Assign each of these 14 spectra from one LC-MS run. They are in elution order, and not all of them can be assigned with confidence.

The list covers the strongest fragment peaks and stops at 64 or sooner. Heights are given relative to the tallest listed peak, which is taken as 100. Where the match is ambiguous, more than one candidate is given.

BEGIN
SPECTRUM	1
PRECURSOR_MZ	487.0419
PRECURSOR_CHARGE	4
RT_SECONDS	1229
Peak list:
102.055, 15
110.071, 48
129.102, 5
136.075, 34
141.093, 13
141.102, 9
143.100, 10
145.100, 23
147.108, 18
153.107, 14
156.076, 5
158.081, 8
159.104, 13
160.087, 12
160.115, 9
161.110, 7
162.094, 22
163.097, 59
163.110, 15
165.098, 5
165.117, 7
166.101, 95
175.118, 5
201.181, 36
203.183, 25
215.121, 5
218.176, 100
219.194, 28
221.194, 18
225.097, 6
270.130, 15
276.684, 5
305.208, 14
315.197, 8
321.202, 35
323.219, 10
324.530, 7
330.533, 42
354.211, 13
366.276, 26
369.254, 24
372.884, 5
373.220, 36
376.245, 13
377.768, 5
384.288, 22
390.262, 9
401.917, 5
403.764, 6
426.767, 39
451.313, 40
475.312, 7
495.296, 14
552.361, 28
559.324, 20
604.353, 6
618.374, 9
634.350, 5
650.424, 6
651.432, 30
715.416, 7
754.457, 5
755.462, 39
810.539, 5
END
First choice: (+304.21)-K(+304.21)N(+0.98)HAGIYTK(+304.21)
Confidence in the match: fairly confident, 90%
Modifications: an iTRAQ 8-plex tag on the N-terminus, an iTRAQ 8-plex tag on K1, deamidation on N2 and an iTRAQ 8-plex tag on K9; Calculated monoisotopic mass: 1944.1561 Da; Matched intensity: 30%
Ion assignments: 110.071 imm(H) | 330.533 b3(3+) | 451.313 y1 | 426.767 b2(2+) | 373.220 b5(3+) | 136.075 imm(Y) | 552.361 y2 | 369.254 b1(2+) | 559.324 b5(2+) | 305.208 cleaved tag | 495.296 b3(2+) | 354.211 b4(3+) | 715.416 y3 | 276.684 y2(2+)

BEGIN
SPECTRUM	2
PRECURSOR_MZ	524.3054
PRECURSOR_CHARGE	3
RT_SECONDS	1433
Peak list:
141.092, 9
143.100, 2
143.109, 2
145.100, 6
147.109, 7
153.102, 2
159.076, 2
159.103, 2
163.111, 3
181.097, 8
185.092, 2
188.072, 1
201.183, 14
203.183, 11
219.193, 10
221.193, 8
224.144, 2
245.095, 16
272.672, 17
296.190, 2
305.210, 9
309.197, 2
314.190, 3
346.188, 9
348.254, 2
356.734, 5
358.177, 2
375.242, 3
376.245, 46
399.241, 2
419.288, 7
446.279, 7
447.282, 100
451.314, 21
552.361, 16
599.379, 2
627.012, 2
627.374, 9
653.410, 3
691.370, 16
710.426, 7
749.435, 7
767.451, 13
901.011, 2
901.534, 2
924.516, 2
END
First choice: (+304.21)-AAPM(+15.99)LGGTTK(+304.21)
Confidence in the match: confident, 99%
Modifications: an iTRAQ 8-plex tag on the N-terminus, oxidation on M4 and an iTRAQ 8-plex tag on K10; Calculated monoisotopic mass: 1569.9010 Da; Matched intensity: 65%
Ion assignments: 447.282 b2 | 376.245 b1 | 451.314 y1 | 245.095 int. PM(+15.99) | 691.370 b4 | 552.361 y2 | 767.451 y5 | 627.374 b4-64 | 305.210 cleaved tag | 419.288 a2 | 749.435 y5-18 | 710.426 y4 | 653.410 y3 | 358.177 int. PM(+15.99)L | 348.254 a1 | 159.076 int. GT

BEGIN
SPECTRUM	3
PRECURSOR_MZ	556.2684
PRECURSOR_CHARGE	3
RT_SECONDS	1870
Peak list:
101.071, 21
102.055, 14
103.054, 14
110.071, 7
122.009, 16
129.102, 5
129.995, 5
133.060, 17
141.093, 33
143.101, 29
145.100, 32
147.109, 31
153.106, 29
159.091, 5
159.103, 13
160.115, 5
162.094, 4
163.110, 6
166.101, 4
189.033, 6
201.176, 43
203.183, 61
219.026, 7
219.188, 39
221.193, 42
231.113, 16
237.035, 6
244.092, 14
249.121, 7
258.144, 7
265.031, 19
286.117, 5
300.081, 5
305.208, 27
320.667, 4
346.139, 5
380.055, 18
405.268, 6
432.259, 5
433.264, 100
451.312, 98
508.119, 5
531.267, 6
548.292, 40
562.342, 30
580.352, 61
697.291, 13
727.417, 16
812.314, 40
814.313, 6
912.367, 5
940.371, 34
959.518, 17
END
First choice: (+304.21)-QN(+0.98)C(+45.99)DQFEK(+304.21)
Confidence in the match: confident, 99%
Modifications: an iTRAQ 8-plex tag on the N-terminus, deamidation on N2, methylthio (MMTS) blocking on C3 and an iTRAQ 8-plex tag on K8; Calculated monoisotopic mass: 1665.7952 Da; Matched intensity: 51%
Ion assignments: 433.264 b1 | 451.312 y1 | 580.352 y2 | 812.314 b4 | 548.292 b2 | 940.371 b5 | 562.342 y2-18 | 305.208 cleaved tag | 101.071 imm(Q) | 265.031 int. N(+0.98)C(+45.99) | 380.055 int. N(+0.98)C(+45.99)D | 727.417 y3 | 244.092 int. DQ | 102.055 imm(E) | 697.291 b3 | 531.267 b2-17 | 405.268 a1 | 237.035 int. N(+0.98)C(+45.99)-28

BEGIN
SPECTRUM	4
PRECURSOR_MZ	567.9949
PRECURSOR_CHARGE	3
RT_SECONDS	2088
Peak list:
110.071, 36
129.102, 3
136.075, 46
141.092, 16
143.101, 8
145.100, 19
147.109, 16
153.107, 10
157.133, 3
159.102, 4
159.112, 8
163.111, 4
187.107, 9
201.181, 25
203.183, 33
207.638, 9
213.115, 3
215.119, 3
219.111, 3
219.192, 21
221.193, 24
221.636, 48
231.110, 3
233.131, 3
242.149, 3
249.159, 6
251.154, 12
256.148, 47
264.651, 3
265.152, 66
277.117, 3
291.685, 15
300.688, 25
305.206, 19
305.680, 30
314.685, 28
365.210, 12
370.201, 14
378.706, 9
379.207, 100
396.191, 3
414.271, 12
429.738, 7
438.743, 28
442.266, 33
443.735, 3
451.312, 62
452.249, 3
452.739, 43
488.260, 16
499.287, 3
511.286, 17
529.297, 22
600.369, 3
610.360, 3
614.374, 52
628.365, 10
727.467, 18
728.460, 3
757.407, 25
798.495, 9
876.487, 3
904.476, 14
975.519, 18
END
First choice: (+304.21)-HSVEFALYK(+304.21)
Confidence in the match: confident, 99%
Modifications: an iTRAQ 8-plex tag on the N-terminus and an iTRAQ 8-plex tag on K9; Calculated monoisotopic mass: 1700.9711 Da; Matched intensity: 69%
Ion assignments: 379.207 b4(2+) | 265.152 b2(2+) | 451.312 y1 | 614.374 y2 | 221.636 b1(2+) | 256.148 b2-18(2+) | 136.075 imm(Y) | 452.739 b5(2+) | 110.071 imm(H) | 442.266 b1 | 305.680 b3-18(2+) | 314.685 b3(2+) | 757.407 b4 | 529.297 b2 | 975.519 b6 | 727.467 y3 | 511.286 b2-18 | 488.260 b6(2+) | 904.476 b5 | 370.201 b4-18(2+) | 414.271 a1 | 628.365 b3 | 187.107 int. SV | 798.495 y4 | 159.112 int. SV-28 | 219.111 int. FA | 600.369 a3 | 610.360 b3-18 | 277.117 int. EF | 443.735 b5-18(2+)

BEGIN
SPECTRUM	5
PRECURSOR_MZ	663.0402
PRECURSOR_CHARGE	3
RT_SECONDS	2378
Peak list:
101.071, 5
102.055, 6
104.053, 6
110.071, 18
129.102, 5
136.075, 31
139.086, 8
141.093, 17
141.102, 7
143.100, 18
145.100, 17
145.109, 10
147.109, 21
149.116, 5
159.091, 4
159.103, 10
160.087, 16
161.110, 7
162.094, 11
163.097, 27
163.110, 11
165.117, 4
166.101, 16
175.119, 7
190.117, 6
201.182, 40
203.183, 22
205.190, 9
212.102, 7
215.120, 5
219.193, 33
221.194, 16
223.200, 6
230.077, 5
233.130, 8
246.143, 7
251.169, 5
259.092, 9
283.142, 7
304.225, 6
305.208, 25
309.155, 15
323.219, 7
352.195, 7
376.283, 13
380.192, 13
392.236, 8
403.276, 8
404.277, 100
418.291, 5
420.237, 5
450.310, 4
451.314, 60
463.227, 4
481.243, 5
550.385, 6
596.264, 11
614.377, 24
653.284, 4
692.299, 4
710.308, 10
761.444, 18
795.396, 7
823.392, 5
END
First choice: (+304.21)-VPPNATN(+0.98)GGLFYK(+304.21)
Confidence in the match: tentative, 45%
Ion assignments: 404.277 b1 | 451.314 y1 | 136.075 imm(Y) | 614.377 y2 | 761.444 y3 | 309.155 int. PPN | 380.192 int. PPNA | 376.283 a1 | 596.264 int. PPNATN(+0.98) | 283.142 int. PNA | 230.077 int. N(+0.98)GG | 481.243 int. GLFY

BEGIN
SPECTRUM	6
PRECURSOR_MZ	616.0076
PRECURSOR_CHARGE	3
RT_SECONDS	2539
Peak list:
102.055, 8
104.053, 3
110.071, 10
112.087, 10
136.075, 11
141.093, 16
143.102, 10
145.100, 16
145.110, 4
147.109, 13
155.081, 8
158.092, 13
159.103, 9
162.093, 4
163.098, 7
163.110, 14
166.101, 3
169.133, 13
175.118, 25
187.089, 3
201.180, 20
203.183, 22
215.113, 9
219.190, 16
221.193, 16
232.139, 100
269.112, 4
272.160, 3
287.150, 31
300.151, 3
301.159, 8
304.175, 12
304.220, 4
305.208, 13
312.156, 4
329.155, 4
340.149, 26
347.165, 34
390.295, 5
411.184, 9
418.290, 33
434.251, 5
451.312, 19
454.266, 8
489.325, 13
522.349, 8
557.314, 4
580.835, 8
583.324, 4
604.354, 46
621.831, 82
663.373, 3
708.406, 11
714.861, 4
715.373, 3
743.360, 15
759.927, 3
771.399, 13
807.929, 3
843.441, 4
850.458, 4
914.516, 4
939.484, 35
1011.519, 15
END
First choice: (+304.21)-IAN(+0.98)FRPVGPLEN(+0.98)GR
Confidence in the match: confident, 99%
Modifications: an iTRAQ 8-plex tag on the N-terminus, deamidation on N3 and deamidation on N12; Calculated monoisotopic mass: 1845.0052 Da; Matched intensity: 55%
Ion assignments: 232.139 y2 | 621.831 y11(2+) | 604.354 b3 | 939.484 y9 | 347.165 y3 | 418.290 b1 | 175.118 y1 | 743.360 y7 | 305.208 cleaved tag | 158.092 y1-17 | 489.325 b2 | 304.175 int. FR | 112.087 imm(R-17) | 215.113 y2-17 | 454.266 b5(2+) | 102.055 imm(E) | 155.081 int. GP | 580.835 b8(2+) | 390.295 a1 | 329.155 y3-18 | 714.861 y13(2+) | 807.929 b12(2+)

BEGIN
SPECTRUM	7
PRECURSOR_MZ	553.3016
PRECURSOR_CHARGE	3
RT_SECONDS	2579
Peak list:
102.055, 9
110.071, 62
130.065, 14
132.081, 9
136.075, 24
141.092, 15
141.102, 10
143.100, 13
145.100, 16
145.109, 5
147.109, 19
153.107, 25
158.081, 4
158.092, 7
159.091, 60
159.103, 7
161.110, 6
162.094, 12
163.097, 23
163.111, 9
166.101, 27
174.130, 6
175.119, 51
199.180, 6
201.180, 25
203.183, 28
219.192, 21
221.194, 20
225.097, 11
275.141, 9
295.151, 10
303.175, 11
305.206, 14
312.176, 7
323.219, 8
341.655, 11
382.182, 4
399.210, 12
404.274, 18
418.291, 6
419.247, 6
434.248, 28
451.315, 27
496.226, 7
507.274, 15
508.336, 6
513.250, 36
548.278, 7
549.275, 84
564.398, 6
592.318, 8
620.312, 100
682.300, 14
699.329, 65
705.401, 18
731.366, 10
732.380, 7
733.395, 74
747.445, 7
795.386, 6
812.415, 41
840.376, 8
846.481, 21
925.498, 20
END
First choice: (+304.21)-EDALLLWNSHR
Confidence in the match: confident, 99%
Modifications: an iTRAQ 8-plex tag on the N-terminus; Calculated monoisotopic mass: 1656.8891 Da; Matched intensity: 60%
Ion assignments: 620.312 b3 | 549.275 b2 | 733.395 b4 | 699.329 y5 | 110.071 imm(H) | 159.091 imm(W) | 175.119 y1 | 812.415 y6 | 513.250 y4 | 434.248 b1 | 846.481 b5 | 925.498 y7 | 705.401 a4 | 682.300 y5-17 | 399.210 y3 | 225.097 int. SH | 341.655 y5-17(2+) | 295.151 y2-17 | 102.055 imm(E) | 592.318 a3 | 158.092 y1-17 | 312.176 y2 | 496.226 y4-17 | 795.386 y6-17 | 382.182 y3-17

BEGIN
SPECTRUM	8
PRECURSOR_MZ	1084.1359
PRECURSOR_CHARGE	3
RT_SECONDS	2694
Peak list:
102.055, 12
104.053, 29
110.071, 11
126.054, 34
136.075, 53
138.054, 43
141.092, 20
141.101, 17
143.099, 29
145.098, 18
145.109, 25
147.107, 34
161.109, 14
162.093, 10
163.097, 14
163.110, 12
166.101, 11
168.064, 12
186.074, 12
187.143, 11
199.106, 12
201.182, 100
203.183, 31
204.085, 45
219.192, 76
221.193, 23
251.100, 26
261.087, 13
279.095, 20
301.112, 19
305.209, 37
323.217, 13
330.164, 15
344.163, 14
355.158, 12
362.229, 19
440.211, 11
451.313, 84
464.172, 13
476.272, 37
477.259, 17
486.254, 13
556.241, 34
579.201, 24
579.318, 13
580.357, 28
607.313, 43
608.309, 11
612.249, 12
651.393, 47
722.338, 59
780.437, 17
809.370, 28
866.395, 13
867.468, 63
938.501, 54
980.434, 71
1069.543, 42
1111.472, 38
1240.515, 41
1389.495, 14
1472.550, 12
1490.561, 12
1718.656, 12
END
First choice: (+304.21)-GNMN(+0.98)SGNMEC(+45.99)TLDYDNAMASEAEK(+304.21)
Confidence in the match: confident, 98%
Modifications: an iTRAQ 8-plex tag on the N-terminus, deamidation on N4, methylthio (MMTS) blocking on C10 and an iTRAQ 8-plex tag on K24; Calculated monoisotopic mass: 3249.3854 Da; Matched intensity: 55%
Ion assignments: 451.313 y1 | 980.434 b7 | 867.468 y5 | 722.338 b4 | 938.501 y6 | 136.075 imm(Y) | 651.393 y3 | 607.313 b3 | 1069.543 y7 | 1240.515 b9 | 1111.472 b8 | 476.272 b2 | 305.209 cleaved tag | 104.053 imm(M) | 580.357 y2 | 809.370 b5 | 251.100 int. DY-28 | 279.095 int. DY | 301.112 int. DNA | 362.229 b1 | 780.437 y4 | 330.164 int. TLD | 261.087 int. ME | 866.395 b6 | 464.172 int. YDNA | 579.318 a3 | 102.055 imm(E) | 1490.561 b11 | 1718.656 b13 | 1472.550 b11-18

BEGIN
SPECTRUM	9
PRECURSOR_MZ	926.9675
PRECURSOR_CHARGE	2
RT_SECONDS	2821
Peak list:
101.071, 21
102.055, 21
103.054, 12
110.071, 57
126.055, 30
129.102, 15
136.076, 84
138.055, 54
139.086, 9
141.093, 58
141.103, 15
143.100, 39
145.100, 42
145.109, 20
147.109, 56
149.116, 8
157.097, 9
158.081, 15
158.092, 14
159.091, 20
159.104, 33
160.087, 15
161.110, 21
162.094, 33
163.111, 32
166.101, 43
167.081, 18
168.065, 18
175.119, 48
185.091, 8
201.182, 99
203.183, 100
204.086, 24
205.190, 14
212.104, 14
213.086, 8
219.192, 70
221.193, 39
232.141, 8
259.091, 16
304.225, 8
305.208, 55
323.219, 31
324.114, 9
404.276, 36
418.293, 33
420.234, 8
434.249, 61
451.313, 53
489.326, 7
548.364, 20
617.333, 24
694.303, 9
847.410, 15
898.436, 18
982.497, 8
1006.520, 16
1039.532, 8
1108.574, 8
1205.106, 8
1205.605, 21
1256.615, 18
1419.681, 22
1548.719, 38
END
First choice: (+304.21)-EYSYFLESVQQR
Confidence in the match: leaning, 70%
Ion assignments: 136.076 imm(Y) | 434.249 b1 | 305.208 cleaved tag | 175.119 y1 | 617.333 y5 | 1419.681 y11 | 102.055 imm(E) | 101.071 imm(Q) | 1256.615 y10 | 1006.520 y8 | 847.410 b4 | 158.092 y1-17

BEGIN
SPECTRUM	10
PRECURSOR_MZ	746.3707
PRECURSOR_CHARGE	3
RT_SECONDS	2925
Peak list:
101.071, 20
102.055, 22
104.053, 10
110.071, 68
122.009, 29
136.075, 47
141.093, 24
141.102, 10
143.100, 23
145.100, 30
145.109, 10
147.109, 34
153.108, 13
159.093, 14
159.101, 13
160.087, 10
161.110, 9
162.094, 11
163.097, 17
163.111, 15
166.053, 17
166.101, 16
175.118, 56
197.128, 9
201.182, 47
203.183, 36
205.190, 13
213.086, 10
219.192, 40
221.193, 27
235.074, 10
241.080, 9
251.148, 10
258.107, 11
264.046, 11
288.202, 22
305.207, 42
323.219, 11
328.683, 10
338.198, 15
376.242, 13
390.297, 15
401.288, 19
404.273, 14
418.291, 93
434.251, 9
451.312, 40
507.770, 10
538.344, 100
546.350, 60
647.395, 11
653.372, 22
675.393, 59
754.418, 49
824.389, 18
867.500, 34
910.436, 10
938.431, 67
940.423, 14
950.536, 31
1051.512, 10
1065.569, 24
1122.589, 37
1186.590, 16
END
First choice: (+304.21)-LQEC(+45.99)NLGN(+0.98)M(+15.99)LTDHLIR
Confidence in the match: fairly confident, 90%
Modifications: an iTRAQ 8-plex tag on the N-terminus, methylthio (MMTS) blocking on C4, deamidation on N8 and oxidation on M9; Calculated monoisotopic mass: 2236.0957 Da; Matched intensity: 57%
Ion assignments: 538.344 y4 | 418.291 b1 | 110.071 imm(H) | 938.431 b5 | 546.350 b2 | 675.393 b3 | 175.118 y1 | 754.418 y6 | 1122.589 y10-64 | 867.500 y7 | 950.536 y8-64 | 1065.569 y9-64 | 653.372 y5 | 288.202 y2 | 102.055 imm(E) | 101.071 imm(Q) | 401.288 y3 | 824.389 b4 | 1186.590 y10 | 390.297 a1 | 647.395 a3 | 264.046 int. C(+45.99)N | 258.107 int. QE | 1051.512 b6 | 507.770 y8(2+) | 910.436 a5 | 251.148 int. HL | 104.053 imm(M) | 434.251 y7(2+)

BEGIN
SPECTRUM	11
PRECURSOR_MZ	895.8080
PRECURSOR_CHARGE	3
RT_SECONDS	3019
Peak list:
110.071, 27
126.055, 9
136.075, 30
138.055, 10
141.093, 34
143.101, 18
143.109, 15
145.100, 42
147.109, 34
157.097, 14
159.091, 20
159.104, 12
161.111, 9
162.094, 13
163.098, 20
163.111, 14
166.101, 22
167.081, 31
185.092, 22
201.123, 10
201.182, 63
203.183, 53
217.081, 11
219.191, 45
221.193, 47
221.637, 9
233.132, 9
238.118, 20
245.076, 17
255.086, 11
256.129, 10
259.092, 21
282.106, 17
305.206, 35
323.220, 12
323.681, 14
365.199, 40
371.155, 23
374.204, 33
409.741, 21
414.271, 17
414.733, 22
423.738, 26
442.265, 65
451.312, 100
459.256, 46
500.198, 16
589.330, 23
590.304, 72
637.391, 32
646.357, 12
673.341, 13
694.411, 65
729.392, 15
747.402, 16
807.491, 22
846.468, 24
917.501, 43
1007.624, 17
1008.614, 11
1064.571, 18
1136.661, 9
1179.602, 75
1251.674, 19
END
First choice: (+304.21)-HFGTVAFDPSAN(+0.98)ELSLGWK(+304.21)
Confidence in the match: fairly confident, 90%
Modifications: an iTRAQ 8-plex tag on the N-terminus, deamidation on N12 and an iTRAQ 8-plex tag on K19; Calculated monoisotopic mass: 2684.4060 Da; Matched intensity: 61%
Ion assignments: 451.312 y1 | 1179.602 b8 | 590.304 b8(2+) | 442.265 b1 | 694.411 y3 | 459.256 b6(2+) | 917.501 b6 | 365.199 b4-18(2+) | 374.204 b4(2+) | 637.391 y2 | 167.081 int. PS-18 | 110.071 imm(H) | 423.738 b5(2+) | 846.468 b5 | 371.155 int. DPSA | 589.330 b2 | 807.491 y4 | 414.733 b5-18(2+) | 185.092 int. PS | 159.091 imm(W) | 238.118 int. PSA-18 | 1251.674 y8 | 1064.571 b7 | 414.271 a1 | 245.076 int. N(+0.98)E | 747.402 b4 | 729.392 b4-18 | 157.097 int. PS-28 | 323.681 b3(2+) | 673.341 b10-18(2+) | 646.357 b3 | 217.081 int. N(+0.98)E-28 | 256.129 int. PSA | 201.123 int. TV | 221.637 b1(2+) | 1136.661 y7

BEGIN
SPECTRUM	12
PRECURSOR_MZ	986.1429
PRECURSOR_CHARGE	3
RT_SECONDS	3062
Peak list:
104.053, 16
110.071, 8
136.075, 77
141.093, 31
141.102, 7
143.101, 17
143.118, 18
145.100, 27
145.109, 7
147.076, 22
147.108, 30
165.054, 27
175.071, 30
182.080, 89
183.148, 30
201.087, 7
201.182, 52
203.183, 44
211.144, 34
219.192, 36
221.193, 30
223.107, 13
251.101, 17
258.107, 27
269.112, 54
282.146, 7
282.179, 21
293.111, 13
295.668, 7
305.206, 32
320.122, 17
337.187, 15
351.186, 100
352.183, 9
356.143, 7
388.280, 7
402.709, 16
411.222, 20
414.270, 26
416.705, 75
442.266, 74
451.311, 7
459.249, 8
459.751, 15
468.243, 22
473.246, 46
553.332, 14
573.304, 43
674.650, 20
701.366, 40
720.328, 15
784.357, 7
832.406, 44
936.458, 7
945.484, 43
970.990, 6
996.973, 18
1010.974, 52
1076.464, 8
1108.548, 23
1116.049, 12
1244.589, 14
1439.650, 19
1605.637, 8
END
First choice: (+304.21)-HMQMLYESDC(+45.99)K(+304.21)PLAEGLSSY
Confidence in the match: confident, 99%
Modifications: an iTRAQ 8-plex tag on the N-terminus, methylthio (MMTS) blocking on C10 and an iTRAQ 8-plex tag on K11; Calculated monoisotopic mass: 2955.4100 Da; Matched intensity: 67%
Ion assignments: 351.186 b3(2+) | 182.080 y1 | 136.075 imm(Y) | 416.705 b4(2+) | 442.266 b1 | 269.112 y2 | 1010.974 b11(2+) | 473.246 b5(2+) | 832.406 b4 | 945.484 b5 | 573.304 b2 | 701.366 b3 | 211.144 int. PL | 183.148 int. PL-28 | 175.071 int. SS | 258.107 int. AEG | 414.270 a1 | 1108.548 b6 | 468.243 int. PLAEG | 147.076 int. SS-28 | 282.179 int. PLA | 411.222 int. PLAE | 1439.650 b9 | 251.101 y2-18 | 104.053 imm(M) | 720.328 b9(2+) | 1244.589 b16(2+) | 293.111 int. YE | 1116.049 b13(2+) | 110.071 imm(H) | 936.458 y9 | 784.357 int. SDC(+45.99)K(+304.21) | 356.143 y3 | 201.087 int. AE

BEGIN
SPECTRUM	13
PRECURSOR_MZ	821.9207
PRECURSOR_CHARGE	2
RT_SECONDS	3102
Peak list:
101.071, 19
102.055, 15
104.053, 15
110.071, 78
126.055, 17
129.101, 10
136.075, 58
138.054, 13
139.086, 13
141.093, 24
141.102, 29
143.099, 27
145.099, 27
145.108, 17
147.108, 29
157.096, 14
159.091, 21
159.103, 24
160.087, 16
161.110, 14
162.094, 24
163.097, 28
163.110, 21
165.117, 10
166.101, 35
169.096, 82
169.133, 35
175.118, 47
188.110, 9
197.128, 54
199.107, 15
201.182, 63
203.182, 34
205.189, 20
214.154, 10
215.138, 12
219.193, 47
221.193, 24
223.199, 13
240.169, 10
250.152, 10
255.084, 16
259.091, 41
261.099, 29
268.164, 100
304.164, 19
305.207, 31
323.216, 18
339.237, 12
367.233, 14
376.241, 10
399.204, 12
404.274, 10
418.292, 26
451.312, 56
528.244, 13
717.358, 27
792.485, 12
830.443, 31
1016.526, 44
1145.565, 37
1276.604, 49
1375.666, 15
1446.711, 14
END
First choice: VPAVMEWIQQSAQR
Confidence in the match: confident, 99%
Modifications: none; Calculated monoisotopic mass: 1641.8297 Da; Matched intensity: 35%
Ion assignments: 268.164 b3 | 197.128 b2 | 1276.604 y10 | 175.118 y1 | 1016.526 y8 | 1145.565 y9 | 169.133 a2 | 830.443 y7 | 717.358 y6 | 159.091 imm(W) | 101.071 imm(Q) | 102.055 imm(E) | 104.053 imm(M) | 1375.666 y11 | 1446.711 y12 | 367.233 b4 | 528.244 int. PAVME | 339.237 a4 | 399.204 int. PAVM | 240.169 a3 | 250.152 b3-18

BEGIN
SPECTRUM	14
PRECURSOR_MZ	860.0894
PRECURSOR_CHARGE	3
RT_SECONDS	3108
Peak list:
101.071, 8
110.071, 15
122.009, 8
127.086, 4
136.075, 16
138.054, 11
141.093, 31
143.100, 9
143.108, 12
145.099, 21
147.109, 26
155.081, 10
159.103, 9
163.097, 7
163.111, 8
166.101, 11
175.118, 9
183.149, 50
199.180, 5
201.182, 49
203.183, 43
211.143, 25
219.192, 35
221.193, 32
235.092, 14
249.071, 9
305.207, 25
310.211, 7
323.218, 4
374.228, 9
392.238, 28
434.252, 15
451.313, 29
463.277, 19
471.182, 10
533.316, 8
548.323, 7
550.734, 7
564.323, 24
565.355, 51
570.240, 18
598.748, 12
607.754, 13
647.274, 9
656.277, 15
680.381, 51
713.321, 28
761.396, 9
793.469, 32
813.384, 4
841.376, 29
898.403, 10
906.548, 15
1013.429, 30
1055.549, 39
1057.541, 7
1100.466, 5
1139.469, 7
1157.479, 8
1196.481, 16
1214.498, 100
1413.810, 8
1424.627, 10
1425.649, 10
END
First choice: (+304.21)-SATC(+45.99)QGDSGGPLVC(+45.99)LIN(+0.98)NK(+304.21)
Confidence in the match: confident, 99%
Modifications: an iTRAQ 8-plex tag on the N-terminus, methylthio (MMTS) blocking on C4, methylthio (MMTS) blocking on C14, deamidation on N17 and an iTRAQ 8-plex tag on K19; Calculated monoisotopic mass: 2577.2521 Da; Matched intensity: 54%
Ion assignments: 1214.498 b10 | 565.355 y2 | 680.381 y3 | 183.149 int. PL-28 | 1055.549 y6 | 793.469 y4 | 1013.429 b7 | 451.313 y1 | 841.376 b5 | 713.321 b4 | 392.238 b1 | 211.143 int. PL | 564.323 b3 | 463.277 b2 | 1196.481 b10-18 | 906.548 y5 | 1424.627 b12 | 155.081 int. GP | 898.403 b6 | 249.071 int. VC(+45.99) | 1157.479 b9 | 101.071 imm(Q) | 310.211 int. PLV | 548.323 y2-17 | 1139.469 b9-18 | 1100.466 b8 | 127.086 int. GP-28 | 813.384 a5

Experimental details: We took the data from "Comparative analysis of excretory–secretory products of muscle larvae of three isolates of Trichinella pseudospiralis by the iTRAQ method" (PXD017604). The sample analysed here came from Trichinella pseudospiralis. Sample details: material: excretory-secretory products of muscle larvae; time: muscle larva stage; isolates mixed: USA, Australia, Russia (2 channels each). The protein sample was treated with trypsin for digestion. Instrument for these spectra: Q Exactive.